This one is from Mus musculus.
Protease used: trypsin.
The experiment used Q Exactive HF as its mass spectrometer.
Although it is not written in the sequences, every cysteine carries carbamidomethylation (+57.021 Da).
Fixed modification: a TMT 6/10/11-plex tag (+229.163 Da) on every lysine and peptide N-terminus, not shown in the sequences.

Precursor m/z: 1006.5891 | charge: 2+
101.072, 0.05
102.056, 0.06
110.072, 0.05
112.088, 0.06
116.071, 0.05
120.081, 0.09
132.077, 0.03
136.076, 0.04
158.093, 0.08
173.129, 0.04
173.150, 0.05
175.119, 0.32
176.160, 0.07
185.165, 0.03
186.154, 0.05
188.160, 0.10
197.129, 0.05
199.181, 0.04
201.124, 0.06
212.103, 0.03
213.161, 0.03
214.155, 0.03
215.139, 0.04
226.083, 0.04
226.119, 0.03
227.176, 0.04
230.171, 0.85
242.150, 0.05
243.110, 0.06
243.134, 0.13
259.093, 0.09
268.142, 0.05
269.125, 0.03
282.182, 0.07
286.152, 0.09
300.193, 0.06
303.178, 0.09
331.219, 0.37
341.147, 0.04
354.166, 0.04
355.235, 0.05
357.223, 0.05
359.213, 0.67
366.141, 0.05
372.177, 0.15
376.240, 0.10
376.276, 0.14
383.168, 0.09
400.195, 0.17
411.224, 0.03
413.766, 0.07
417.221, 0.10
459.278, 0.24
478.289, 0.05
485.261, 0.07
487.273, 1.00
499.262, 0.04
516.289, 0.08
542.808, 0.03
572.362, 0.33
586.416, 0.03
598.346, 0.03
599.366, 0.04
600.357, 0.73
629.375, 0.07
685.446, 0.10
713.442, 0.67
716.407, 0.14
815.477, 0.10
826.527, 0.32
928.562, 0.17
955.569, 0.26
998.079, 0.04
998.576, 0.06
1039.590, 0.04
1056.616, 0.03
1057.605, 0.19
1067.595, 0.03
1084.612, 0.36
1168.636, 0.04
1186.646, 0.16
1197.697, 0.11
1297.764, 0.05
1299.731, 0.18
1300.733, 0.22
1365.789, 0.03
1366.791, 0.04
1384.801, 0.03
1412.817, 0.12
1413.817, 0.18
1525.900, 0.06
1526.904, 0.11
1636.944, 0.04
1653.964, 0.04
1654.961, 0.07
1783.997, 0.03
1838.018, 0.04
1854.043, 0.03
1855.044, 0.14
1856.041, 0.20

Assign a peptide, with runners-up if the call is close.
EQLLLEELVSLVNQR 99%

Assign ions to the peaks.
[(175.119, "y1 +R"), (303.178, "y2 +Q"), (417.221, "y3 +N"), (516.289, "y4 +V"), (629.375, "y5 +L"), (716.407, "y6 +S"), (815.477, "y7 +V"), (928.562, "y8 +L"), (1057.605, "y9 +E"), (1186.646, "y10 +E"), (1299.731, "y11 +L"), (1412.817, "y12 +L"), (1525.900, "y13 +L"), (1653.964, "y14 +Q"), (359.213, "b1 +E"), (487.273, "b2 +Q"), (600.357, "b3 +L"), (713.442, "b4 +L"), (826.527, "b5 +L"), (955.569, "b6 +E"), (1084.612, "b7 +E"), (1197.697, "b8 +L"), (158.093, "y1-NH3"), (286.152, "y2-NH3"), (400.195, "y3-NH3"), (499.262, "y4-NH3"), (1039.590, "y9-H2O"), (1168.636, "y10-H2O"), (1636.944, "y14-NH3"), (1067.595, "b7-NH3"), (1365.789, "b10-H2O"), (331.219, "a1"), (459.278, "a2"), (572.362, "a3"), (685.446, "a4"), (1056.616, "a7"), (998.079, "parent-NH3++"), (173.129, "internal SL-CO"), (185.165, "internal LV-CO"), (199.181, "internal LL-CO"), (201.124, "internal SL"), (213.161, "internal LV"), (214.155, "internal QL-CO"), (215.139, "internal LE-CO"), (227.176, "internal LL"), (242.150, "internal QL"), (243.110, "internal NQ"), (243.134, "internal LE"), (259.093, "internal EE"), (282.182, "internal LVS-H2O"), (300.193, "internal LVS"), (354.166, "internal LEE-H2O"), (355.235, "internal QLL"), (372.177, "internal LEE"), (485.261, "internal LLEE"), (101.072, "immonium Q"), (102.056, "immonium E"), (112.088, "immonium R-NH3"), (230.171, "cleaved tag"), (998.576, "parent-NH3++ iso1"), (1300.733, "y11 iso1"), (1366.791, "b10-H2O iso1"), (1413.817, "y12 iso1"), (1526.904, "y13 iso1"), (1654.961, "y14 iso1")]

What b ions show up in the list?
b1, b2, b3, b4, b5, b6, b7 and b8.